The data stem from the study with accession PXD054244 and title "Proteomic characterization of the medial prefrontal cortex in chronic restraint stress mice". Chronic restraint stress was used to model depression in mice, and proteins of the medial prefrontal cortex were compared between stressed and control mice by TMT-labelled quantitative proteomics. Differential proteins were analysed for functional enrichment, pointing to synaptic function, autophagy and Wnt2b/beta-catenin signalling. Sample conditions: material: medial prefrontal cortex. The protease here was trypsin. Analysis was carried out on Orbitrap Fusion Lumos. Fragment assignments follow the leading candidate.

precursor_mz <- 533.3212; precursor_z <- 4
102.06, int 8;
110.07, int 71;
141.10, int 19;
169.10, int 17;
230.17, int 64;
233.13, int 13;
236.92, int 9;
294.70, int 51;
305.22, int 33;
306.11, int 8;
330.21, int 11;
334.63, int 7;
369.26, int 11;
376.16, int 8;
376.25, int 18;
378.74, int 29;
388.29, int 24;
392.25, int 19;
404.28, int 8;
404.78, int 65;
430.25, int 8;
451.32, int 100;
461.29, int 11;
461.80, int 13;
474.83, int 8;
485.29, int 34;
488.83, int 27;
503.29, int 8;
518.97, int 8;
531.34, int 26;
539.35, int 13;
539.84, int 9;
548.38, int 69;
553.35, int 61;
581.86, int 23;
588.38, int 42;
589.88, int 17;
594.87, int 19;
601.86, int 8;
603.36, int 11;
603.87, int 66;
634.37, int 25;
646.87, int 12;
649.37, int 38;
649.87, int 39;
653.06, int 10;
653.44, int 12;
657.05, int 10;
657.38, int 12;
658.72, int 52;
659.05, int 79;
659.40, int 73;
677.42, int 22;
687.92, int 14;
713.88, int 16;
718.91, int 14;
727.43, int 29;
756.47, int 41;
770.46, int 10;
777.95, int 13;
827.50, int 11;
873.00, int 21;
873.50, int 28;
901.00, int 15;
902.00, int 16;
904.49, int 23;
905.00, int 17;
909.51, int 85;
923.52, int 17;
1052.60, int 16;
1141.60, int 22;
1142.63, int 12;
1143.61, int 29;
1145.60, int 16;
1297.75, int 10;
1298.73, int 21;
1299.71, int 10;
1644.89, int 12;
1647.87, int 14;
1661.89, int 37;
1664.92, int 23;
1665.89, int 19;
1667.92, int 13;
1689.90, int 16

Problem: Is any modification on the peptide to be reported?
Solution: Yes; a TMTpro tag on the N-terminus, a TMTpro tag on K1 and a TMTpro tag on K10.

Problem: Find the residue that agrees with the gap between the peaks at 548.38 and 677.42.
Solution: A difference of 129.04 is observed; it matches glutamate (E), residue mass 129.04.

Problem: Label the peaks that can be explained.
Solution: y(1) = 451.32; y(2) = 548.38; y(3) = 677.42; b(1)^2 = 369.26; b(2)^2 = 404.78; b(3)^2 = 461.80; b(5)^2 = 588.38; b(7)^2 = 727.43; b(7)^3 = 485.29; b(7)-NH3^2 = 718.91; immonium E = 102.06; tag ion = 305.22

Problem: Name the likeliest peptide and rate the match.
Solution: [TMTpro]-K[TMTpro]ANRPYDEPK[TMTpro] (prob. 99%)

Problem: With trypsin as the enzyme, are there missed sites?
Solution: Yes: after K1 (1 in all).

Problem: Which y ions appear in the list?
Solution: y1, y2 and y3.

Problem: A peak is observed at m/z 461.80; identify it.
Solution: Ion: b(3)^2. m/z: 461.80. Corresponds to the first 3 residues (KAN), charge 2+.